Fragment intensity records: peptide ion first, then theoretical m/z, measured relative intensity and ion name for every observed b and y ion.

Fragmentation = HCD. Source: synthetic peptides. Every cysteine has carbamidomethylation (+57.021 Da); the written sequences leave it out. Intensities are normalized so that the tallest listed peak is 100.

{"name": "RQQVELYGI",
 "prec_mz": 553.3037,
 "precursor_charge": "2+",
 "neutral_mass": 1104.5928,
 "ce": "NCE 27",
 "peaks": [[132.10, 18, "y_1"], [189.12, 51, "y_2"], [321.17, 8, "b_5^2"], [352.19, 20, "y_3"], [377.71, 5, "b_6^2"], [413.23, 3, "b_3"], [459.25, 2, "b_7^2"], [465.27, 2, "y_4"], [487.76, 3, "b_8^2"], [512.29, 10, "b_4"], [641.34, 47, "b_5"], [754.42, 100, "b_6"], [917.48, 80, "b_7"], [974.51, 41, "b_8"]]}

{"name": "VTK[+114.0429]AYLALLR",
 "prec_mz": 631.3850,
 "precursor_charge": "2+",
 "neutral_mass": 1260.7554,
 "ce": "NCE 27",
 "peaks": [[175.12, 16, "y_1"], [201.12, 15, "b_2"], [288.20, 10, "y_2"], [401.29, 11, "y_3"], [443.26, 20, "b_3"], [472.32, 22, "y_4"], [514.30, 12, "b_4"], [531.33, 84, "y_8^2"], [581.85, 76, "y_9^2"], [585.41, 26, "y_5"], [677.36, 9, "b_5"], [748.47, 60, "y_6"], [790.45, 8, "b_6"], [819.51, 100, "y_7"], [861.48, 6, "b_7"], [974.57, 6, "b_8"], [1061.65, 32, "y_8"], [1087.65, 6, "b_9"], [1162.69, 4, "y_9"]]}

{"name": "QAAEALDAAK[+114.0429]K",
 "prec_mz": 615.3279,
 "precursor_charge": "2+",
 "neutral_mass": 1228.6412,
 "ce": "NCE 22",
 "peaks": [[147.11, 23, "y_1"], [200.10, 48, "b_2"], [271.14, 21, "b_3"], [389.25, 16, "y_2"], [400.18, 19, "b_4"], [460.29, 17, "y_3"], [471.22, 12, "b_5"], [480.26, 10, "y_8^2"], [515.78, 21, "y_9^2"], [531.32, 48, "y_4"], [551.30, 14, "y_10^2"], [584.30, 11, "b_6"], [646.35, 100, "y_5"], [699.33, 13, "b_7"], [759.44, 89, "y_6"], [830.47, 89, "y_7"], [841.41, 6, "b_9"], [959.52, 41, "y_8"], [1030.55, 85, "y_9"], [1083.54, 15, "b_10"], [1101.59, 9, "y_10"]]}

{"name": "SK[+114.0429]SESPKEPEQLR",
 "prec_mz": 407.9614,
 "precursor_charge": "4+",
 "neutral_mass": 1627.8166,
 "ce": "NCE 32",
 "peaks": [[165.59, 2, "b_2^2"], [175.12, 35, "y_1"], [273.16, 10, "y_4^2"], [288.20, 52, "y_2"], [321.68, 10, "y_5^2"], [330.18, 25, "b_2"], [332.85, 3, "y_8^3"], [386.20, 3, "y_6^2"], [416.26, 81, "y_3"], [417.21, 15, "b_3"], [429.72, 1, "b_7^2"], [450.25, 13, "y_7^2"], [494.24, 14, "b_8^2"], [498.78, 33, "y_8^2"], [542.29, 24, "y_9^2"], [545.30, 12, "y_4"], [546.25, 8, "b_4"], [606.81, 2, "y_10^2"], [633.28, 7, "b_5"], [642.36, 100, "y_5"], [650.33, 9, "y_11^2"], [730.34, 2, "b_6"], [771.40, 39, "y_6"], [899.49, 13, "y_7"], [987.47, 2, "b_8"], [996.55, 4, "y_8"], [1083.58, 1, "y_9"]]}